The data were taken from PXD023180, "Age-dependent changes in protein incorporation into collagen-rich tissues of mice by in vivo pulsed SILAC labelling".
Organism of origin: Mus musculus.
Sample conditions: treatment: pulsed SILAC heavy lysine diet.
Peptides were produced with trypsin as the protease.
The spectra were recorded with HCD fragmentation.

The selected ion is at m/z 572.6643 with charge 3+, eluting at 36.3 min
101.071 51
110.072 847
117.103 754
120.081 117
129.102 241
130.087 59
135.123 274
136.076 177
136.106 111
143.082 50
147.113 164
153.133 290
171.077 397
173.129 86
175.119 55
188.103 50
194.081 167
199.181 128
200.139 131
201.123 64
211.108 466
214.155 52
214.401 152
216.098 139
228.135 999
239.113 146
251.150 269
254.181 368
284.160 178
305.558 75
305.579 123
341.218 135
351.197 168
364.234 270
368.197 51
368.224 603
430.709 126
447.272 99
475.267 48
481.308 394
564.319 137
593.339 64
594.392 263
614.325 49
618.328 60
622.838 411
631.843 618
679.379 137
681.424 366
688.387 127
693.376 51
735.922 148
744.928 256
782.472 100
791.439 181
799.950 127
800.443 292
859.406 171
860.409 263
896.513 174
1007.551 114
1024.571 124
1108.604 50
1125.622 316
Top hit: VQLLHTQNTSLINTK(+6)
Probability correct: 99%
Mods: a heavy SILAC label on K15
Elemental formula: C68[13C]6H128N22O24
Theoretical neutral mass: 1714.9673 Da
Precursor error: +2.2 ppm
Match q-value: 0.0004
Measured neutral mass: 1714.971 Da
Stretches of unproven order: V1-Q2
Annotated peaks:
mz,ion
228.135,b2
110.072,immonium H
631.843,y11++
368.224,y3
211.108,b2-NH3
622.838,y11-H2O++
481.308,y4
254.181,y2
681.424,y6
1125.622,y10
800.443,y14-NH3++
153.133,y1
135.123,y1-H2O
364.234,int. LLH
251.150,int. LH
594.392,y5
744.928,y13++
896.513,y8
351.197,y3-NH3
735.922,y13-H2O++
239.113,int. HT
216.098,int. NT
679.379,y12-H2O++
341.218,b3
200.139,a2
688.387,y12++
799.950,y14-H2O++
1024.571,y9
1007.551,y9-NH3
136.106,y1-NH3
782.472,y7
173.129,int. SL-CO
201.123,int. SL
101.071,immonium Q
188.103,int. NT-CO
1108.604,y10-NH3